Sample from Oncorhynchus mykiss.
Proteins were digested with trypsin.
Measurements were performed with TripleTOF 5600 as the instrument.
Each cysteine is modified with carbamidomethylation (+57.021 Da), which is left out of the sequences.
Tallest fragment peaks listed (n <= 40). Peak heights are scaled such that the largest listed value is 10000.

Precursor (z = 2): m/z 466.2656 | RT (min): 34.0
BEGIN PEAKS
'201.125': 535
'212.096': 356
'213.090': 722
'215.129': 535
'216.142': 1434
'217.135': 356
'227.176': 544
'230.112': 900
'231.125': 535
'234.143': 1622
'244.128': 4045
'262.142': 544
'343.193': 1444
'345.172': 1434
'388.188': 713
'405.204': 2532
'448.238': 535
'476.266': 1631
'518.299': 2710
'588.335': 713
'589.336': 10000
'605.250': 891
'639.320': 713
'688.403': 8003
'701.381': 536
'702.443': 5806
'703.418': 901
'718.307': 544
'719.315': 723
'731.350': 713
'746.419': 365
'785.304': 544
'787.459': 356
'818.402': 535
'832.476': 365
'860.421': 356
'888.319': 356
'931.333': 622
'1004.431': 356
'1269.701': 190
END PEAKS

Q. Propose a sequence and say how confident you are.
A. SGVVALTER
Chance of being right: 99%

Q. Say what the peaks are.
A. 589.336 y5 | 688.403 y6 | 244.128 b3 | 518.299 y4 | 405.204 y3 | 343.193 b4 | 388.188 y3-NH3 | 787.459 y7

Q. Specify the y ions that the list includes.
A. y3, y4, y5, y6 and y7.

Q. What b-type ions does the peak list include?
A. b3 and b4.